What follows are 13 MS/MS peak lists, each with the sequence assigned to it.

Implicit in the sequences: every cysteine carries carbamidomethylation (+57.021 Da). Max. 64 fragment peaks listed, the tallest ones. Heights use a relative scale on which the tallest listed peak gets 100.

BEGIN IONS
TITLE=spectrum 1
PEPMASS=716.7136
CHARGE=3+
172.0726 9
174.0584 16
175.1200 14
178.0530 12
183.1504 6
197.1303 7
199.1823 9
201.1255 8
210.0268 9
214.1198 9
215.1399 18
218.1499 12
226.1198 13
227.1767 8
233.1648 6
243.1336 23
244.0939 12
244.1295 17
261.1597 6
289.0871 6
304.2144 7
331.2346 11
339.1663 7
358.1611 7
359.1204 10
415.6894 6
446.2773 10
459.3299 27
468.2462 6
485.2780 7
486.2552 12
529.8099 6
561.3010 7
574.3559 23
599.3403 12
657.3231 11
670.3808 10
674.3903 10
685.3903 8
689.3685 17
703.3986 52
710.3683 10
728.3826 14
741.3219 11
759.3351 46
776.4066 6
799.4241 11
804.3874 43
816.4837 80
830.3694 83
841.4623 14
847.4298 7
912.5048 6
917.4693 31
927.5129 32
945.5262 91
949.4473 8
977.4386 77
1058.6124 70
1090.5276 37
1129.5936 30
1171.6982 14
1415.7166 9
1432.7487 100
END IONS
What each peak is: 174.0584 -> b1, 199.1823 -> int(LL-CO), 201.1255 -> y2-NH3, 215.1399 -> int(LE-CO), 218.1499 -> y2, 227.1767 -> int(LL), 233.1648 -> int(FL-CO), 243.1336 -> int(LE), 244.0939 -> int(DQ), 244.1295 -> int(DK), 261.1597 -> int(FL), 289.0871 -> b2, 331.2346 -> y3, 358.1611 -> int(LED), 359.1204 -> int(DQD), 415.6894 -> b7(2+), 446.2773 -> int(KVAF), 459.3299 -> y4, 486.2552 -> int(LEDK), 529.8099 -> y9(2+), 574.3559 -> y5, 685.3903 -> y6-H2O, 703.3986 -> y6, 741.3219 -> b6-H2O, 759.3351 -> b6, 816.4837 -> y7, 830.3694 -> b7, 927.5129 -> y8-H2O, 945.5262 -> y8, 949.4473 -> a8, 977.4386 -> b8, 1058.6124 -> y9, 1090.5276 -> b9, 1171.6982 -> y10
Best candidate: [Acetyl]-MDQDKVAFLLELEDKLAK
Conf.: confident, 99%
Order taken from the database: Q3-V6, A17-K18

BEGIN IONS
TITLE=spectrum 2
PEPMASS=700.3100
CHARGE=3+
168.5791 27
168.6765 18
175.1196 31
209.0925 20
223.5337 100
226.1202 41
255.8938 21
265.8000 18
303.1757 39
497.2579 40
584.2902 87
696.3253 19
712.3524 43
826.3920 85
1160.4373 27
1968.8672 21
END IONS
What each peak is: 175.1196 -> y1, 303.1757 -> y2, 497.2579 -> y4, 584.2902 -> y5, 712.3524 -> y6, 826.3920 -> y7, 1160.4373 -> b12
Best candidate: ANKDGDGSGNEDINQSGHQR
Conf.: fairly confident, 90%
Order taken from the database: A1-D12, G17-H18

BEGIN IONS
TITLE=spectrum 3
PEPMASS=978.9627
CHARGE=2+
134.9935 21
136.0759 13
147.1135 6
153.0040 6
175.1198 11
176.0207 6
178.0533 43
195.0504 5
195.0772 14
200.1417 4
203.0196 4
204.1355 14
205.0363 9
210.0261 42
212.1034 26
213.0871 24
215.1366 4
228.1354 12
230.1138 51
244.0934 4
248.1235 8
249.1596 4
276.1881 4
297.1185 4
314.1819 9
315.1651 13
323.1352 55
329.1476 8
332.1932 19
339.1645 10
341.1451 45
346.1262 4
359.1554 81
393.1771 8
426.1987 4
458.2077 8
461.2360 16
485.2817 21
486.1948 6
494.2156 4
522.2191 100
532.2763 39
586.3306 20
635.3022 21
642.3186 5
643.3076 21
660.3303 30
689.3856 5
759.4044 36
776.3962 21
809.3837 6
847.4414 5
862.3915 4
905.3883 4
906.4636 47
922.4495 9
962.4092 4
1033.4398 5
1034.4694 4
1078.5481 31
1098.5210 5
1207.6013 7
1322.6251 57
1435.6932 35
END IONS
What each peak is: 136.0759 -> imm. Y, 147.1135 -> y1, 200.1417 -> int(VQ-CO), 204.1355 -> y2, 212.1034 -> int(TQ-H2O), 213.0871 -> b2-H2O, 228.1354 -> int(VQ), 230.1138 -> int(TQ), 314.1819 -> y3-H2O, 315.1651 -> y3-NH3, 329.1476 -> int(QAE), 332.1932 -> y3, 341.1451 -> b3-H2O, 346.1262 -> int(DET), 359.1554 -> b3, 393.1771 -> int(TQY), 461.2360 -> y4, 522.2191 -> b4, 532.2763 -> y5, 635.3022 -> b5, 642.3186 -> y6-H2O, 643.3076 -> y6-NH3, 660.3303 -> y6, 759.4044 -> y7, 906.4636 -> y8, 962.4092 -> b8-H2O, 1033.4398 -> b9-H2O, 1078.5481 -> y10, 1207.6013 -> y11, 1322.6251 -> y12, 1435.6932 -> y13
Best candidate: [Acetyl]-STQYIDETAFVQAEQGK
Conf.: confident, 99%
Order taken from the database: S1-Q3, T8-A9

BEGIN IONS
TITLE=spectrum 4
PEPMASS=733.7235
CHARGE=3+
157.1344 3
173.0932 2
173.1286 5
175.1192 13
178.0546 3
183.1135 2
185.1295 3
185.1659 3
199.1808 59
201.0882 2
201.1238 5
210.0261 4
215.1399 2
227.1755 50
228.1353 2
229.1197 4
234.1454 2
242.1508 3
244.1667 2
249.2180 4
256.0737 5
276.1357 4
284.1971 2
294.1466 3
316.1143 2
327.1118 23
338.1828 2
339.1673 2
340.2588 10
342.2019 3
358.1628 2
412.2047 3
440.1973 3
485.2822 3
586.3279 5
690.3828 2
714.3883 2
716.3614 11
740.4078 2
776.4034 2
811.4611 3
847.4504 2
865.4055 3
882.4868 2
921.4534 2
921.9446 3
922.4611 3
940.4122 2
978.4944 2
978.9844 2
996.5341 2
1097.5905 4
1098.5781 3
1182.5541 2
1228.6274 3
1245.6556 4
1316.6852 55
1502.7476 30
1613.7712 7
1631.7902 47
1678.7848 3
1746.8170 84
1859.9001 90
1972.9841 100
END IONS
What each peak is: 157.1344 -> int(AL-CO), 173.0932 -> int(EA-CO), 175.1192 -> y1, 185.1295 -> int(AL), 199.1808 -> a2, 201.0882 -> int(EA), 201.1238 -> int(LD-CO), 227.1755 -> b2, 229.1197 -> int(LD), 316.1143 -> int(DEA), 340.2588 -> b3, 342.2019 -> int(ILD), 358.1628 -> int(LDE), 716.3614 -> y13(2+), 865.4055 -> y16-NH3(2+), 882.4868 -> y8-NH3, 921.4534 -> y17-H2O(2+), 921.9446 -> y17-NH3(2+), 996.5341 -> y9-NH3, 1228.6274 -> y11-NH3, 1245.6556 -> y11, 1316.6852 -> y12, 1502.7476 -> y14, 1613.7712 -> y15-H2O, 1631.7902 -> y15, 1746.8170 -> y16, 1859.9001 -> y17, 1972.9841 -> y18
Best candidate: LIILDEADAMTNAAQNALRR
Conf.: fairly confident, 90%
Order taken from the database: M10-R19

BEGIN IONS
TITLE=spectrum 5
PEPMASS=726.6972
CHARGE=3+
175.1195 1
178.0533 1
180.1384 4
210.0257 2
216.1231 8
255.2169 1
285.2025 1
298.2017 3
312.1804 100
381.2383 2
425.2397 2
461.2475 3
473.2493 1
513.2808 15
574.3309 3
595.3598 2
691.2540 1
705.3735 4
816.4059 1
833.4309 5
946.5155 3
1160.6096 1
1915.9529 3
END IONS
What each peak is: 175.1195 -> y1, 461.2475 -> y4, 574.3309 -> y5, 691.2540 -> b6-H2O, 705.3735 -> y6, 816.4059 -> y7-NH3, 833.4309 -> y7, 946.5155 -> y8, 1160.6096 -> y10
Best candidate: SCQMTTPVIDVIQMLTQGR
Conf.: fairly confident, 90%
Order taken from the database: S1-I9, D10-V11, T16-G18

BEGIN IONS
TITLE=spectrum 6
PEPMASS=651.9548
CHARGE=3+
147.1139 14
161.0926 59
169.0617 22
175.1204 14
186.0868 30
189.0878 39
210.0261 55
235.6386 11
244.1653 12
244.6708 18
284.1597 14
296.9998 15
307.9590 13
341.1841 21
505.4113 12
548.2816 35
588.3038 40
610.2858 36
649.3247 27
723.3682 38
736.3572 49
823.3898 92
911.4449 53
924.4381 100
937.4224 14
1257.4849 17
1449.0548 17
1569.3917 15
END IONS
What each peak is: 161.0926 -> int(TS-CO), 169.0617 -> b2-NH3, 175.1204 -> y1, 186.0868 -> b2, 189.0878 -> int(TS), 548.2816 -> y5, 649.3247 -> y6, 736.3572 -> y7, 823.3898 -> y8, 924.4381 -> y9
Best candidate: ANNSQESNNATSSTSQGTR
Conf.: fairly confident, 90%
Order taken from the database: A1-N2, N3-A10, S15-T18

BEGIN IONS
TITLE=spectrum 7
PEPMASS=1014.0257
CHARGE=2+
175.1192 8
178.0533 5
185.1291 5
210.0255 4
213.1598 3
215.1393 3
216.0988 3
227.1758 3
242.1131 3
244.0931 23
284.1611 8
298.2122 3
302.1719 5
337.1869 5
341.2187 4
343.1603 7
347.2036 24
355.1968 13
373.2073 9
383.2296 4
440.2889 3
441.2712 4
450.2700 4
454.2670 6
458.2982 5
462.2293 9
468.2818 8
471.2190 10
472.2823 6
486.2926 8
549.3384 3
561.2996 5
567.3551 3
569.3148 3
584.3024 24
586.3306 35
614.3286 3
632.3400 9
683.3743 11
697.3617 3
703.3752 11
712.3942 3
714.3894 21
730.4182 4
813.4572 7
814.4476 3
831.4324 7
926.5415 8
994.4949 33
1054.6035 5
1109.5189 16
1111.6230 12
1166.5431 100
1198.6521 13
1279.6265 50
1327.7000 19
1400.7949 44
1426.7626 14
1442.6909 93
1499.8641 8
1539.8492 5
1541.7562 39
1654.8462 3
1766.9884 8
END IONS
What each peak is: 175.1192 -> y1, 185.1291 -> b2, 213.1598 -> int(LV), 215.1393 -> int(TL), 284.1611 -> int(STL-H2O), 302.1719 -> int(STL), 347.2036 -> y3, 355.1968 -> b4-H2O, 373.2073 -> b4, 458.2982 -> a5, 462.2293 -> y4, 468.2818 -> b5-H2O, 486.2926 -> b5, 561.2996 -> y5, 567.3551 -> b6-H2O, 614.3286 -> y6-H2O, 632.3400 -> y6, 703.3752 -> y7, 730.4182 -> b7-H2O, 831.4324 -> y8, 994.4949 -> y9, 1109.5189 -> y10, 1166.5431 -> y11, 1279.6265 -> y12, 1442.6909 -> y13, 1541.7562 -> y14, 1654.8462 -> y15
Best candidate: LASTLVYLGDYQAAVDTAR
Conf.: confident, 99%
Order taken from the database: L1-A2, S3-T4, T17-A18

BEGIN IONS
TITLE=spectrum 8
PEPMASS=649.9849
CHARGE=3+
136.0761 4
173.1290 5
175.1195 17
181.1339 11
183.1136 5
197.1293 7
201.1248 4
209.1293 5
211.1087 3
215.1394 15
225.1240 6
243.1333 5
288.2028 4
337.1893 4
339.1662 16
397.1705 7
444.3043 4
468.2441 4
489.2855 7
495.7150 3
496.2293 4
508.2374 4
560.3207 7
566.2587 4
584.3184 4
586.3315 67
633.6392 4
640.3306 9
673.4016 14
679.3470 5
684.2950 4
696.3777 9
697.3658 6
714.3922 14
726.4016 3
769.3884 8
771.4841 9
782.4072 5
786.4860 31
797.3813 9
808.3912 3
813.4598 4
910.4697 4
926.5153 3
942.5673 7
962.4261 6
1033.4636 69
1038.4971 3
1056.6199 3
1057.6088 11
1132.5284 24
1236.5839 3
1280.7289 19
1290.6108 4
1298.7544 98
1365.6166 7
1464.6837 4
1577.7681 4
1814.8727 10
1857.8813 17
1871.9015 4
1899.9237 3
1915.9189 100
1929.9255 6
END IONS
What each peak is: 175.1195 -> y1, 566.2587 -> y4, 679.3470 -> y5, 684.2950 -> b6, 769.3884 -> a7, 797.3813 -> b7, 808.3912 -> y6, 910.4697 -> b8, 1814.8727 -> y15-H2O
Best candidate: DRPEDALLTEELEFDR
Conf.: fairly confident, 90%
Order taken from the database: D1-A6, T9-E10, E13-D15

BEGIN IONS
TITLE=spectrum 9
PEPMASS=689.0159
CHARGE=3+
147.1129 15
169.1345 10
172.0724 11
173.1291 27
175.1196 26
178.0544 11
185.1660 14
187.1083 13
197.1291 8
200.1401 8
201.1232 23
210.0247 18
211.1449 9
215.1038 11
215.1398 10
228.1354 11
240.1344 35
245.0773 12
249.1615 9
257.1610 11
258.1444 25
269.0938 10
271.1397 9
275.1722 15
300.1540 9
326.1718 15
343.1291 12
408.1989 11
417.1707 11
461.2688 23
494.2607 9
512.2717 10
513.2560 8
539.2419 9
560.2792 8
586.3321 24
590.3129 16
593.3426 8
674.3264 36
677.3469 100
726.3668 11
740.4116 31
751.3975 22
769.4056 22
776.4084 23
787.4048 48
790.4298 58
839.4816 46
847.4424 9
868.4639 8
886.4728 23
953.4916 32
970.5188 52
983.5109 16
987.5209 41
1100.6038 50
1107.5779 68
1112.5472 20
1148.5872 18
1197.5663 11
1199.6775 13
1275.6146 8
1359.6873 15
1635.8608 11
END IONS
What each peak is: 147.1129 -> y1, 240.1344 -> b2-H2O, 257.1610 -> y2-H2O, 258.1444 -> b2, 275.1722 -> y2, 326.1718 -> int(PID), 461.2688 -> y4, 512.2717 -> int(PIDSV), 590.3129 -> y5, 677.3469 -> y6, 751.3975 -> b7-H2O, 769.4056 -> b7, 790.4298 -> y7, 868.4639 -> b8, 953.4916 -> y8, 983.5109 -> b9, 1112.5472 -> b10, 1197.5663 -> y10, 1275.6146 -> b11
Best candidate: EKPIDSVVDEYLSESVQK
Conf.: confident, 99%
Order taken from the database: E1-K2, P3-V7, S15-V16

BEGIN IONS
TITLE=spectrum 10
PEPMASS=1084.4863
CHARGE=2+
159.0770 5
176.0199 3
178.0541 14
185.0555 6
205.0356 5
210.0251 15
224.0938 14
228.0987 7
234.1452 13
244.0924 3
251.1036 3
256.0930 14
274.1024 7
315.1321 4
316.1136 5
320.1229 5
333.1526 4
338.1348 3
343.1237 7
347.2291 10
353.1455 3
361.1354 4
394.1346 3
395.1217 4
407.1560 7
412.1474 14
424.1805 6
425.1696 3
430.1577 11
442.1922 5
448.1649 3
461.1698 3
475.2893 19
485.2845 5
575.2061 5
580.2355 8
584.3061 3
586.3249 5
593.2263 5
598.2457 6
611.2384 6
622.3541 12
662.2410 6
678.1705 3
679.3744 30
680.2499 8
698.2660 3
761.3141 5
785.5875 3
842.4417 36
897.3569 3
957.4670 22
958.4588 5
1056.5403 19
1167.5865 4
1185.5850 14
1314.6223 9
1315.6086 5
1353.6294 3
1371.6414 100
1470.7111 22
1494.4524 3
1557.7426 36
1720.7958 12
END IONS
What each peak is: 159.0770 -> int(SA), 185.0555 -> b2-H2O, 234.1452 -> y2, 251.1036 -> int(SY), 256.0930 -> b3-H2O, 274.1024 -> b3, 316.1136 -> int(GEE), 320.1229 -> int(SSY-H2O), 338.1348 -> int(SSY), 343.1237 -> b4-H2O, 347.2291 -> y3, 361.1354 -> b4, 425.1696 -> int(SSYS), 430.1577 -> b5-H2O, 448.1649 -> b5, 475.2893 -> y5, 593.2263 -> b6-H2O, 611.2384 -> b6, 622.3541 -> y6, 679.3744 -> y7, 680.2499 -> b7-H2O, 698.2660 -> b7, 842.4417 -> y8, 957.4670 -> y9, 1056.5403 -> y10, 1167.5865 -> y11-H2O, 1185.5850 -> y11, 1314.6223 -> y12, 1353.6294 -> y13-H2O, 1371.6414 -> y13, 1470.7111 -> y14, 1557.7426 -> y15, 1720.7958 -> y16
Best candidate: DSASSYSVGEEVDYGFGAISK
Conf.: confident, 99%
Order taken from the database: D1-A3, G17-A18, S20-K21

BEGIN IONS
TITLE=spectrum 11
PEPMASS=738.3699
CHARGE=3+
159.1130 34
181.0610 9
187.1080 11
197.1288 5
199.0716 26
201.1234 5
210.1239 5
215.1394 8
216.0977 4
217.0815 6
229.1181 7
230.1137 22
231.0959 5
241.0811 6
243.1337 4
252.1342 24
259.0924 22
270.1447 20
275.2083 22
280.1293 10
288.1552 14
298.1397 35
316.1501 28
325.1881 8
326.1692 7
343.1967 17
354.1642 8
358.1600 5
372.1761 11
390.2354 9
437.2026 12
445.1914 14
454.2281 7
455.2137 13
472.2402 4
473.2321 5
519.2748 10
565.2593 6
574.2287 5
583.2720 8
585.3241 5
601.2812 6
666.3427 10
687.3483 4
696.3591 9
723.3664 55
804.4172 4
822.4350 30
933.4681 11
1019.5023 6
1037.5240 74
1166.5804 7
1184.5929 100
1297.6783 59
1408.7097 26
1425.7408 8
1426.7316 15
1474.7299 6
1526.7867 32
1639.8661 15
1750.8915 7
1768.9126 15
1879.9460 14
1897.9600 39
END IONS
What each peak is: 187.1080 -> y3-NH3(2+), 197.1288 -> int(LT-H2O), 199.0716 -> b2-H2O, 201.1234 -> int(VE-CO), 215.1394 -> int(LT), 216.0977 -> int(SQ), 217.0815 -> b2, 229.1181 -> int(VE), 230.1137 -> int(TQ), 231.0959 -> int(EE-CO), 241.0811 -> int(EE-H2O), 243.1337 -> int(EL), 259.0924 -> int(EE), 275.2083 -> y2, 288.1552 -> a3, 298.1397 -> b3-H2O, 316.1501 -> b3, 325.1881 -> int(LTQ-H2O), 343.1967 -> int(LTQ), 354.1642 -> int(EEL-H2O), 358.1600 -> int(VEE), 372.1761 -> int(EEL), 390.2354 -> y3, 445.1914 -> b4, 472.2402 -> int(ELTQ), 519.2748 -> y4, 574.2287 -> b5, 666.3427 -> y5, 723.3664 -> y6, 804.4172 -> y7-H2O, 822.4350 -> y7, 933.4681 -> y8-NH3, 1019.5023 -> y9-H2O, 1037.5240 -> y9, 1166.5804 -> y10-H2O, 1184.5929 -> y10, 1297.6783 -> y11, 1408.7097 -> y12-NH3, 1425.7408 -> y12, 1526.7867 -> y13, 1639.8661 -> y14, 1750.8915 -> y15-H2O, 1768.9126 -> y15, 1879.9460 -> y16-H2O, 1897.9600 -> y16
Best candidate: [Acetyl]-SSVEELTQLFSQVGFEDKK
Conf.: confident, 99%
Order taken from the database: S1-S2, S11-Q12

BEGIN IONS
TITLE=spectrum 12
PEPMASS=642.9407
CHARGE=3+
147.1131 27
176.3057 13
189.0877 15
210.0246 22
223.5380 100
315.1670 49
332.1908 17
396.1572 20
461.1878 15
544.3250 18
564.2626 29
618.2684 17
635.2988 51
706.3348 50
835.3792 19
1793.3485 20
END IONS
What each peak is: 147.1131 -> y1, 189.0877 -> a2, 396.1572 -> b7(2+), 461.1878 -> int(HEHG), 564.2626 -> y5, 618.2684 -> y6-NH3, 635.2988 -> y6, 706.3348 -> y7, 835.3792 -> y8
Best candidate: DTNHEHGEATEAASENSK
Conf.: fairly confident, 90%
Order taken from the database: D1-G7, E8-T10, S14-S17

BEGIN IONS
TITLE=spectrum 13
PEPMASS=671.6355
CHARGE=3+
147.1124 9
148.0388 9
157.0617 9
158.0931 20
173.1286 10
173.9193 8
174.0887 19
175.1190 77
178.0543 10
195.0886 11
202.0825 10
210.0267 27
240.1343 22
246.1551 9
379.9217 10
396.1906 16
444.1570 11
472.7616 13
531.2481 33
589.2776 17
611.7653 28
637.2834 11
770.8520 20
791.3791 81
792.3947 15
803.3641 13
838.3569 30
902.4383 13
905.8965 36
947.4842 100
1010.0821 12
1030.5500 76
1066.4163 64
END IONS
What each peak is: 158.0931 -> y1-NH3, 174.0887 -> a2, 175.1190 -> y1, 202.0825 -> b2, 396.1906 -> y7(2+), 611.7653 -> b10(2+), 770.8520 -> y13(2+), 791.3791 -> y7, 838.3569 -> b15(2+), 947.4842 -> y8, 1066.4163 -> b9
Best candidate: NSDRNSYNDRPQGGNYR
Conf.: fairly confident, 90%
Order taken from the database: N1-S2, D3-R4, N5-D9, P11-N15

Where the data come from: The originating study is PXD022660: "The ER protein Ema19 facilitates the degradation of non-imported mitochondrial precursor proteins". Species in the dataset: Chlamydomonas reinhardtii and Saccharomyces cerevisiae. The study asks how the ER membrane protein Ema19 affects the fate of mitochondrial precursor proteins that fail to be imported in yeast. Digestion of the proteins employed trypsin. The experiment used Q Exactive HF as its mass spectrometer. Processing: isotope clusters collapsed and converted to charge 1; other peaks left as measured.